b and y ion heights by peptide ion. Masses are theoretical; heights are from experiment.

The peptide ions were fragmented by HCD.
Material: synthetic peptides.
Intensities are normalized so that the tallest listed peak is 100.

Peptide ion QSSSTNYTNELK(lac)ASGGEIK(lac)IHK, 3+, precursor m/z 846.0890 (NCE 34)
1) Masse 147.113 Int. 23 <y1>
2) Masse 216.098 Int. 27 <b2>
3) Masse 284.172 Int. 38 <y2>
4) Masse 303.130 Int. 7 <b3>
5) Masse 397.256 Int. 16 <y3>
6) Masse 448.764 Int. 6 <y7++>
7) Masse 520.790 Int. 17 <y9++>
8) Masse 556.309 Int. 10 <y10++>
9) Masse 597.372 Int. 17 <y4>
10) Masse 710.456 Int. 15 <y5>
11) Masse 839.499 Int. 9 <y6>
12) Masse 896.520 Int. 15 <y7>
13) Masse 953.541 Int. 39 <y8>
14) Masse 1040.573 Int. 92 <y9>
15) Masse 1111.611 Int. 100 <y10>
16) Masse 1225.533 Int. 18 <b11>
17) Masse 1311.727 Int. 49 <y11>
18) Masse 1424.811 Int. 13 <y12>
19) Masse 1667.896 Int. 6 <y14>

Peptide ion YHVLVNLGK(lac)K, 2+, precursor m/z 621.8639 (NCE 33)
1) Masse 147.113 Int. 9 <y1>
2) Masse 301.130 Int. 100 <b2>
3) Masse 347.229 Int. 9 <y2>
4) Masse 400.198 Int. 39 <b3>
5) Masse 404.250 Int. 14 <y3>
6) Masse 513.282 Int. 7 <b4>
7) Masse 517.334 Int. 11 <y4>
8) Masse 540.332 Int. 26 <y9++>
9) Masse 612.350 Int. 5 <b5>
10) Masse 631.377 Int. 18 <y5>
11) Masse 726.393 Int. 3 <b6>
12) Masse 730.446 Int. 17 <y6>
13) Masse 839.477 Int. 3 <b7>
14) Masse 843.530 Int. 48 <y7>
15) Masse 942.598 Int. 57 <y8>

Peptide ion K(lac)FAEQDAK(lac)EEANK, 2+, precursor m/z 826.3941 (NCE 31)
1) Masse 147.113 Int. 16 <y1>
2) Masse 261.156 Int. 28 <y2>
3) Masse 332.193 Int. 33 <y3>
4) Masse 348.192 Int. 84 <b2>
5) Masse 396.182 Int. 2 <b6++>
6) Masse 419.229 Int. 84 <b3>
7) Masse 461.235 Int. 32 <y4>
8) Masse 531.759 Int. 1 <b8++>
9) Masse 548.271 Int. 21 <b4>
10) Masse 552.762 Int. 2 <y9++>
11) Masse 590.278 Int. 43 <y5>
12) Masse 596.280 Int. 2 <b9++>
13) Masse 617.283 Int. 4 <y10++>
14) Masse 660.801 Int. 1 <b10++>
15) Masse 676.330 Int. 4 <b5>
16) Masse 696.320 Int. 1 <b11++>
17) Masse 753.341 Int. 3 <b12++>
18) Masse 790.394 Int. 31 <y6>
19) Masse 861.431 Int. 39 <y7>
20) Masse 862.394 Int. 15 <b7>
21) Masse 976.458 Int. 40 <y8>
22) Masse 1062.510 Int. 3 <b8>
23) Masse 1104.517 Int. 33 <y9>
24) Masse 1191.553 Int. 4 <b9>
25) Masse 1233.559 Int. 40 <y10>
26) Masse 1304.596 Int. 100 <y11>
27) Masse 1320.595 Int. 3 <b10>
28) Masse 1391.633 Int. 1 <b11>
29) Masse 1451.665 Int. 22 <y12>

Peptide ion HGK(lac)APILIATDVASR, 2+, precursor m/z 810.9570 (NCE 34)
1) Masse 175.119 Int. 17 <y1>
2) Masse 195.088 Int. 28 <b2>
3) Masse 262.151 Int. 1 <y2>
4) Masse 333.188 Int. 2 <y3>
5) Masse 395.204 Int. 44 <b3>
6) Masse 432.257 Int. 20 <y4>
7) Masse 451.777 Int. 1 <b8++>
8) Masse 466.241 Int. 43 <b4>
9) Masse 547.283 Int. 2 <y5>
10) Masse 563.294 Int. 2 <b5>
11) Masse 578.340 Int. 2 <y11++>
12) Masse 648.331 Int. 4 <y6>
13) Masse 676.378 Int. 4 <b6>
14) Masse 719.368 Int. 13 <y7>
15) Masse 789.462 Int. 6 <b7>
16) Masse 832.452 Int. 13 <y8>
17) Masse 902.546 Int. 4 <b8>
18) Masse 945.536 Int. 14 <y9>
19) Masse 973.583 Int. 1 <b9>
20) Masse 1058.620 Int. 4 <y10>
21) Masse 1155.673 Int. 100 <y11>
22) Masse 1189.658 Int. 3 <b11>
23) Masse 1226.710 Int. 40 <y12>
24) Masse 1288.726 Int. 1 <b12>
25) Masse 1359.763 Int. 1 <b13>
26) Masse 1426.826 Int. 21 <y13>
27) Masse 1483.848 Int. 28 <y14>

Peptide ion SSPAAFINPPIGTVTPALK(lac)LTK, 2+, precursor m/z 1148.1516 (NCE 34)
1) Masse 147.113 Int. 7 <y1>
2) Masse 248.160 Int. 6 <y2>
3) Masse 272.124 Int. 4 <b3>
4) Masse 343.161 Int. 10 <b4>
5) Masse 361.245 Int. 9 <y3>
6) Masse 414.198 Int. 19 <b5>
7) Masse 561.267 Int. 17 <b6>
8) Masse 561.361 Int. 11 <y4>
9) Masse 674.351 Int. 7 <b7>
10) Masse 674.445 Int. 5 <y5>
11) Masse 705.932 Int. 3 <y13++>
12) Masse 754.458 Int. 47 <y14++>
13) Masse 788.394 Int. 5 <b8>
14) Masse 842.535 Int. 53 <y7>
15) Masse 885.446 Int. 3 <b9>
16) Masse 943.582 Int. 20 <y8>
17) Masse 1042.651 Int. 5 <y9>
18) Masse 1143.698 Int. 5 <y10>
19) Masse 1200.720 Int. 21 <y11>
20) Masse 1313.804 Int. 4 <y12>
21) Masse 1410.857 Int. 25 <y13>
22) Masse 1507.909 Int. 100 <y14>
23) Masse 1621.952 Int. 16 <y15>

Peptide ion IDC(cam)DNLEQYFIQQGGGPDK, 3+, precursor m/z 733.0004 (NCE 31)
1) Masse 147.113 Int. 14 <y1>
2) Masse 229.118 Int. 22 <b2>
3) Masse 237.121 Int. 1 <y5++>
4) Masse 262.140 Int. 12 <y2>
5) Masse 359.193 Int. 23 <y3>
6) Masse 389.149 Int. 11 <b3>
7) Masse 393.691 Int. 5 <y8++>
8) Masse 416.214 Int. 23 <y4>
9) Masse 450.233 Int. 7 <y9++>
10) Masse 473.235 Int. 31 <y5>
11) Masse 504.176 Int. 12 <b4>
12) Masse 523.767 Int. 3 <y10++>
13) Masse 530.257 Int. 100 <y6>
14) Masse 618.219 Int. 30 <b5>
15) Masse 658.315 Int. 42 <y7>
16) Masse 731.303 Int. 28 <b6>
17) Masse 786.374 Int. 72 <y8>
18) Masse 847.413 Int. 1 <y15++>
19) Masse 860.345 Int. 19 <b7>
20) Masse 899.458 Int. 82 <y9>
21) Masse 988.404 Int. 30 <b8>
22) Masse 1046.526 Int. 48 <y10>
23) Masse 1151.467 Int. 18 <b9>
24) Masse 1209.590 Int. 19 <y11>
25) Masse 1298.536 Int. 5 <b10>
26) Masse 1337.648 Int. 4 <y12>
27) Masse 1411.620 Int. 1 <b11>

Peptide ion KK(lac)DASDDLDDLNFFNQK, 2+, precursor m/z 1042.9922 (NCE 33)
1) Masse 147.113 Int. 29 <y1>
2) Masse 275.171 Int. 39 <y2>
3) Masse 329.218 Int. 75 <b2>
4) Masse 389.214 Int. 100 <y3>
5) Masse 444.245 Int. 43 <b3>
6) Masse 515.282 Int. 21 <b4>
7) Masse 536.283 Int. 86 <y4>
8) Masse 588.257 Int. 20 <b10++>
9) Masse 602.314 Int. 19 <b5>
10) Masse 683.351 Int. 61 <y5>
11) Masse 717.341 Int. 42 <b6>
12) Masse 775.354 Int. 14 <b13++>
13) Masse 797.394 Int. 49 <y6>
14) Masse 832.368 Int. 65 <b7>
15) Masse 910.478 Int. 47 <y7>
16) Masse 945.452 Int. 22 <b8>
17) Masse 1025.505 Int. 47 <y8>
18) Masse 1060.479 Int. 33 <b9>
19) Masse 1140.532 Int. 39 <y9>
20) Masse 1175.506 Int. 77 <b10>
21) Masse 1253.616 Int. 38 <y10>
22) Masse 1288.590 Int. 30 <b11>
23) Masse 1368.643 Int. 30 <y11>
24) Masse 1402.633 Int. 53 <b12>
25) Masse 1483.670 Int. 24 <y12>
26) Masse 1549.702 Int. 23 <b13>
27) Masse 1570.702 Int. 20 <y13>
28) Masse 1641.739 Int. 27 <y14>
29) Masse 1696.770 Int. 18 <b14>
30) Masse 1756.766 Int. 31 <y15>

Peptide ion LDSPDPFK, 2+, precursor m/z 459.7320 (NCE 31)
1) Masse 147.113 Int. 100 <y1>
2) Masse 229.118 Int. 42 <b2>
3) Masse 294.181 Int. 5 <y2>
4) Masse 302.160 Int. 11 <y5++>
5) Masse 316.150 Int. 8 <b3>
6) Masse 345.676 Int. 2 <y6++>
7) Masse 391.234 Int. 73 <y3>
8) Masse 506.261 Int. 44 <y4>
9) Masse 603.314 Int. 27 <y5>
10) Masse 690.346 Int. 59 <y6>
11) Masse 772.351 Int. 1 <b7>
12) Masse 805.373 Int. 33 <y7>

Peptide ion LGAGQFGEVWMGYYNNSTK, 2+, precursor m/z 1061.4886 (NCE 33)
1) Masse 147.113 Int. 42 <y1>
2) Masse 171.113 Int. 36 <b2>
3) Masse 242.150 Int. 100 <b3>
4) Masse 248.160 Int. 15 <y2>
5) Masse 299.171 Int. 23 <b4>
6) Masse 449.235 Int. 15 <y4>
7) Masse 563.278 Int. 32 <y5>
8) Masse 726.342 Int. 36 <y6>
9) Masse 946.427 Int. 73 <y8>
10) Masse 1077.467 Int. 59 <y9>
11) Masse 1263.546 Int. 79 <y10>
12) Masse 1362.615 Int. 40 <y11>
13) Masse 1548.679 Int. 39 <y13>

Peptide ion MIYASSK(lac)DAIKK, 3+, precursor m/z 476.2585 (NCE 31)
1) Masse 147.113 Int. 44 <y1>
2) Masse 230.168 Int. 1 <y4++>
3) Masse 245.132 Int. 56 <b2>
4) Masse 275.208 Int. 39 <y2>
5) Masse 387.740 Int. 4 <y6++>
6) Masse 388.292 Int. 8 <y3>
7) Masse 408.195 Int. 5 <b3>
8) Masse 427.210 Int. 2 <b7++>
9) Masse 431.256 Int. 17 <y7++>
10) Masse 459.329 Int. 17 <y4>
11) Masse 474.772 Int. 73 <y8++>
12) Masse 479.232 Int. 1 <b4>
13) Masse 510.290 Int. 64 <y9++>
14) Masse 566.264 Int. 2 <b5>
15) Masse 574.356 Int. 27 <y5>
16) Masse 591.822 Int. 90 <y10++>
17) Masse 648.364 Int. 17 <y11++>
18) Masse 653.296 Int. 1 <b6>
19) Masse 774.472 Int. 14 <y6>
20) Masse 861.504 Int. 24 <y7>
21) Masse 948.536 Int. 100 <y8>
22) Masse 1019.573 Int. 41 <y9>
23) Masse 1182.636 Int. 7 <y10>

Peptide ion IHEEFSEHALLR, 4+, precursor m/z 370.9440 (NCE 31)
1) Masse 175.119 Int. 71 <y1>
2) Masse 251.150 Int. 40 <b2>
3) Masse 255.121 Int. 7 <b4++>
4) Masse 288.203 Int. 53 <y2>
5) Masse 305.195 Int. 80 <y5++>
6) Masse 369.716 Int. 13 <y6++>
7) Masse 372.172 Int. 67 <b6++>
8) Masse 380.193 Int. 39 <b3>
9) Masse 401.287 Int. 27 <y3>
10) Masse 413.233 Int. 100 <y7++>
11) Masse 436.219 Int. 1 <b11+++>
12) Masse 456.562 Int. 10 <y11+++>
13) Masse 472.324 Int. 72 <y4>
14) Masse 486.767 Int. 15 <y8++>
15) Masse 505.222 Int. 1 <b8++>
16) Masse 509.235 Int. 54 <b4>
17) Masse 609.383 Int. 22 <y5>
18) Masse 615.809 Int. 4 <y10++>
19) Masse 656.304 Int. 3 <b5>
20) Masse 738.426 Int. 1 <y6>
21) Masse 743.336 Int. 1 <b6>
22) Masse 825.458 Int. 4 <y7>
23) Masse 972.526 Int. 2 <y8>

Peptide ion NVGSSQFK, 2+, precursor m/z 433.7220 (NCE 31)
1) Masse 147.113 Int. 13 <y1>
2) Masse 214.119 Int. 21 <b2>
3) Masse 255.140 Int. 1 <y4++>
4) Masse 271.140 Int. 1 <b3>
5) Masse 294.181 Int. 16 <y2>
6) Masse 298.656 Int. 1 <y5++>
7) Masse 327.166 Int. 1 <y6++>
8) Masse 358.172 Int. 1 <b4>
9) Masse 376.701 Int. 1 <y7++>
10) Masse 422.240 Int. 5 <y3>
11) Masse 509.272 Int. 6 <y4>
12) Masse 596.304 Int. 8 <y5>
13) Masse 653.325 Int. 100 <y6>
14) Masse 752.394 Int. 3 <y7>

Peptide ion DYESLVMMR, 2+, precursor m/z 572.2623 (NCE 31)
1) Masse 175.119 Int. 32 <y1>
2) Masse 279.098 Int. 50 <b2>
3) Masse 306.159 Int. 14 <y2>
4) Masse 408.140 Int. 15 <b3>
5) Masse 433.217 Int. 1 <y7++>
6) Masse 437.200 Int. 41 <y3>
7) Masse 495.172 Int. 4 <b4>
8) Masse 536.268 Int. 54 <y4>
9) Masse 608.256 Int. 1 <b5>
10) Masse 649.352 Int. 25 <y5>
11) Masse 707.325 Int. 1 <b6>
12) Masse 736.384 Int. 100 <y6>
13) Masse 838.365 Int. 1 <b7>
14) Masse 865.427 Int. 88 <y7>
15) Masse 969.406 Int. 1 <b8>
16) Masse 1028.490 Int. 1 <y8>

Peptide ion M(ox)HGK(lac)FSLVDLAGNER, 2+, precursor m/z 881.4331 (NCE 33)
1) Masse 175.119 Int. 57 <y1>
2) Masse 285.102 Int. 38 <b2>
3) Masse 342.123 Int. 14 <b3>
4) Masse 475.226 Int. 10 <y4>
5) Masse 542.239 Int. 16 <b4>
6) Masse 546.263 Int. 14 <y5>
7) Masse 659.347 Int. 45 <y6>
8) Masse 774.374 Int. 15 <y7>
9) Masse 807.915 Int. 24 <y14++>
10) Masse 873.442 Int. 23 <y8>
11) Masse 986.527 Int. 22 <y9>
12) Masse 1073.559 Int. 59 <y10>
13) Masse 1220.627 Int. 68 <y11>
14) Masse 1420.743 Int. 21 <y12>
15) Masse 1477.765 Int. 100 <y13>